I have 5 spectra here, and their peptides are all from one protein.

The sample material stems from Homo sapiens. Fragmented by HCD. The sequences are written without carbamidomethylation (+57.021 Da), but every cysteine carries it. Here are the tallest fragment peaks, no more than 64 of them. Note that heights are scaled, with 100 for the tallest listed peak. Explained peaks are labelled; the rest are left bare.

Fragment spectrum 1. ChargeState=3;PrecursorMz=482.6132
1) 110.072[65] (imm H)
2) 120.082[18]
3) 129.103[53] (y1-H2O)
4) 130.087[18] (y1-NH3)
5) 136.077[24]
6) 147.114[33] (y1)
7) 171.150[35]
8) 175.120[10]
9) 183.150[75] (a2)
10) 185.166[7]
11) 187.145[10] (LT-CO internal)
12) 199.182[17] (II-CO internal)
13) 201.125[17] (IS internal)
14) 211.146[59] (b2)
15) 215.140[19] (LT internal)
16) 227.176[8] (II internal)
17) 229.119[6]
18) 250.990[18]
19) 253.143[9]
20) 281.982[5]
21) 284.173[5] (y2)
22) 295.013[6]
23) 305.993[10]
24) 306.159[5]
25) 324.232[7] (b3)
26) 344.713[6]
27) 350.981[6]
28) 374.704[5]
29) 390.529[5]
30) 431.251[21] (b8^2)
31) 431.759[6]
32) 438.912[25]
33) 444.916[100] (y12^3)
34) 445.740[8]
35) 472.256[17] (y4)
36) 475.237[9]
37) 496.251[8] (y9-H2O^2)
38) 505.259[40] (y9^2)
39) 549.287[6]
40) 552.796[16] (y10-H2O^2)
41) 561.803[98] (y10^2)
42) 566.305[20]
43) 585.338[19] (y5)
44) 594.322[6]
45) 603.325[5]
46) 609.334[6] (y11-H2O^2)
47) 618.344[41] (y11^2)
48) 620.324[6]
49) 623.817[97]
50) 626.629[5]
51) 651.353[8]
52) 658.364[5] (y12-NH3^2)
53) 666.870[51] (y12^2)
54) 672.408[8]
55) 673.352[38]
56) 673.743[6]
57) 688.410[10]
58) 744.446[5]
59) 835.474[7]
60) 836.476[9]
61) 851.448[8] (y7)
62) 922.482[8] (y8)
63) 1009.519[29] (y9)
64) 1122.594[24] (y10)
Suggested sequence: IPIISAEHLTSHK (prob. 99%)

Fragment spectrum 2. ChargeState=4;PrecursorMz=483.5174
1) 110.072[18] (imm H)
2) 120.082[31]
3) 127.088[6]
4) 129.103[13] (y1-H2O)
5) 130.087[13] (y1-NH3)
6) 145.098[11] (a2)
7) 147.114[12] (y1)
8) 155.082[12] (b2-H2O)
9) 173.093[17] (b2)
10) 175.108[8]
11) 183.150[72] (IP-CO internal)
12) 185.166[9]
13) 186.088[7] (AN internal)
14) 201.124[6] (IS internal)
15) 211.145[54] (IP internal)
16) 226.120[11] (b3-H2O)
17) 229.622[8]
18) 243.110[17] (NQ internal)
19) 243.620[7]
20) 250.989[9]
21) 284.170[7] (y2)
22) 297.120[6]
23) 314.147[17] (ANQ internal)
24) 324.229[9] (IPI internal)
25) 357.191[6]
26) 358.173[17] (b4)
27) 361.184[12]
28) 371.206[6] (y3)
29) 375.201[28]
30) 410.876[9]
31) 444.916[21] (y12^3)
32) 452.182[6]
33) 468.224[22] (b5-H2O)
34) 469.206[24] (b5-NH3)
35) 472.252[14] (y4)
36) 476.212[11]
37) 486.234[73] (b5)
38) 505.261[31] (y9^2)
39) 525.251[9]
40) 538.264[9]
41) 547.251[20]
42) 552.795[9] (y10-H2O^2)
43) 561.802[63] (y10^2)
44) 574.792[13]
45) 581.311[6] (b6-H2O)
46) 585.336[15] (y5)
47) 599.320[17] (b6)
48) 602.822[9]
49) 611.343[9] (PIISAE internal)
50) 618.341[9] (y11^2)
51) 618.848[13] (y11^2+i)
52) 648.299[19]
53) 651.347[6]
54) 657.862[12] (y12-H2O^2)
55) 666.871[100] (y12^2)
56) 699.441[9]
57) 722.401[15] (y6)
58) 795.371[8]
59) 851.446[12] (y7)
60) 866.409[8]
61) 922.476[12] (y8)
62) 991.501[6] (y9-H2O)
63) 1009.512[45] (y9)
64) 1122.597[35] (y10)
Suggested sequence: ATANQIPIISAEHLTSHK (prob. 99%)
Another precursor seems to contribute: TTPSVVAFTADGER, charge 3, m/z 484.25; its peaks: y3 at 361.184; y4 at 476.212; y5 at 547.251; y6 at 648.299; y7 at 795.371; y8 at 866.409

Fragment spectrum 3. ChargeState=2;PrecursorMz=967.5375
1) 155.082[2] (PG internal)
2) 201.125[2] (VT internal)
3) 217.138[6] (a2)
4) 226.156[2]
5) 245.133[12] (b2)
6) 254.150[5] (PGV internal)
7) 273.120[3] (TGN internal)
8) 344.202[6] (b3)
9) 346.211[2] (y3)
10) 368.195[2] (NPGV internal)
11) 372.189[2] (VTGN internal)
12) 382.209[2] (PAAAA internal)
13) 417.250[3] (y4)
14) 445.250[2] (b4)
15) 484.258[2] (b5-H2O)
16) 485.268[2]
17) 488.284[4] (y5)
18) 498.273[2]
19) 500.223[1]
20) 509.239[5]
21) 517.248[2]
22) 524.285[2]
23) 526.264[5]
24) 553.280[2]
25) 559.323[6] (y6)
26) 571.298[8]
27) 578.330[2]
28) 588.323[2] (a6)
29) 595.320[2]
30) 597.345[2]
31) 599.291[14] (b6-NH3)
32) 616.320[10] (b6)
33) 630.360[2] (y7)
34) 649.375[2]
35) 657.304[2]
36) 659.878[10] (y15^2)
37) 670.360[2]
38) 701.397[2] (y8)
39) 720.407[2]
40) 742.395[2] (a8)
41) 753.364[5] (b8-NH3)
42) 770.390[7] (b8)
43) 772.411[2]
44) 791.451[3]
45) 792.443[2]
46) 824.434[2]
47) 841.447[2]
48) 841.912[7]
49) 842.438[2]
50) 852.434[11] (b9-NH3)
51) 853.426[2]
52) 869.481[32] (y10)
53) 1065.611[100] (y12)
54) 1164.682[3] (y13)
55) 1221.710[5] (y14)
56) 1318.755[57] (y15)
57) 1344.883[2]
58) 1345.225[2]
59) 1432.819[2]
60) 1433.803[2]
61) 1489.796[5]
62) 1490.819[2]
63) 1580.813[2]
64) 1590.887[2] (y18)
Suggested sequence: MLVTGNPGVPVPAAAAAAAQK (prob. 99%)

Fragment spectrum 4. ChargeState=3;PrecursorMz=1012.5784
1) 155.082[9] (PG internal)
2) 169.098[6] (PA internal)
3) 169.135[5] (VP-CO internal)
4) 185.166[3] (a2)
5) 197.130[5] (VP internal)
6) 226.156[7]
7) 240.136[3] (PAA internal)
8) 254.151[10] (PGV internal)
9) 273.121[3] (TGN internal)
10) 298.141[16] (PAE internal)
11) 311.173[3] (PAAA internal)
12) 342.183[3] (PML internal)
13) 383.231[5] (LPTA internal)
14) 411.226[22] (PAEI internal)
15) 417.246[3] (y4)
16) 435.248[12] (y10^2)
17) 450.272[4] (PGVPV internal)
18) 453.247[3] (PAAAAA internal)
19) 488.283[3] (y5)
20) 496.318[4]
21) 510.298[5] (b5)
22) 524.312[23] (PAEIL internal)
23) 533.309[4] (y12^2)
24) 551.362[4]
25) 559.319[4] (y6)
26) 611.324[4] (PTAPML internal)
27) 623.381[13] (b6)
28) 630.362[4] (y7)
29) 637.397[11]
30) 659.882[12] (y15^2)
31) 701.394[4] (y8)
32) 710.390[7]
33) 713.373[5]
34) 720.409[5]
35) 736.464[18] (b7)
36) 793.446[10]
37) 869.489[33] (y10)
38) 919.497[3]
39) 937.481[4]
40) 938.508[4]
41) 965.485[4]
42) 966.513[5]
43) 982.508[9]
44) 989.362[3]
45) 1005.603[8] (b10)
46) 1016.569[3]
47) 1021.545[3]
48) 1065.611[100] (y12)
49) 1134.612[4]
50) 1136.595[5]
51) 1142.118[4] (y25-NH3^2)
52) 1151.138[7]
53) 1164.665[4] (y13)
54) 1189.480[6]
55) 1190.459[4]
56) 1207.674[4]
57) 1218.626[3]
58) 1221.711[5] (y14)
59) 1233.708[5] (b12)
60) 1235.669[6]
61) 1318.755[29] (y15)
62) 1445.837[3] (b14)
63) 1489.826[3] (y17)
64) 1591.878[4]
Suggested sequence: LVPAEILPTAPMLVTGNPGVPVPAAAAAAAQK (prob. 99%)

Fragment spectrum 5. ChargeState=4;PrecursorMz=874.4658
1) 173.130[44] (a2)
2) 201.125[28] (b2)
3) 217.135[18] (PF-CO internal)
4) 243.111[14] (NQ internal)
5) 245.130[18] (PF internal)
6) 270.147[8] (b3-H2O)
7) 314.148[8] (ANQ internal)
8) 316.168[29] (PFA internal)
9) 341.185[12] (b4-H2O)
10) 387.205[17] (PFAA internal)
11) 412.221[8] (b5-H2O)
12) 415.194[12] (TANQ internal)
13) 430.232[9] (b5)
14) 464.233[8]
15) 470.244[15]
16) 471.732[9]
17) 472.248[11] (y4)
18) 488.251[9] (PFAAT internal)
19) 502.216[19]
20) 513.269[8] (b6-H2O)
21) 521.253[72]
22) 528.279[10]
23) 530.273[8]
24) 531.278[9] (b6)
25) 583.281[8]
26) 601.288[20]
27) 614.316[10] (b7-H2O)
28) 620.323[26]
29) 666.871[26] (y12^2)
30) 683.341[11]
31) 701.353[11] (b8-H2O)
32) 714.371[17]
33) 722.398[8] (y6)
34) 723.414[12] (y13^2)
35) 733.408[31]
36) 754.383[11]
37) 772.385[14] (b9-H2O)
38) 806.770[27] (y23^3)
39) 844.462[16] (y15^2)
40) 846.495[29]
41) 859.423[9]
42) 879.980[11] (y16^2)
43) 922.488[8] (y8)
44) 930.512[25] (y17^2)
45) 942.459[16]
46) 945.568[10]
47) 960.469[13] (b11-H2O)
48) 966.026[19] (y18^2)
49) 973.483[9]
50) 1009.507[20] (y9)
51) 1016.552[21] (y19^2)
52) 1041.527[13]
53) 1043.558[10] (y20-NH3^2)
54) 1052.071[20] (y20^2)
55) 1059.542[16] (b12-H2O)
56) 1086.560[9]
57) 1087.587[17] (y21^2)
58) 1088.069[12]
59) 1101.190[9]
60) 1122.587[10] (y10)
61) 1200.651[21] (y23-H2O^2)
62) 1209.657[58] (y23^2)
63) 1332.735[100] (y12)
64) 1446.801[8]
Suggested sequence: TVSAATTSATSVPFAATATANQIPIISAEHLTSHK (prob. 99%)

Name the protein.
Muscleblind-like protein 1 (MBNL1, Q9NR56).

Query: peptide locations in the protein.
LVPAEILPTAPMLVTGNPGVPVPAAAAAAAQK (144-175), MLVTGNPGVPVPAAAAAAAQK (155-175), TVSAATTSATSVPFAATATANQIPIISAEHLTSHK (349-383), ATANQIPIISAEHLTSHK (366-383), IPIISAEHLTSHK (371-383).

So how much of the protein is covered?
Coverage by residue: 67 of 388 (17%).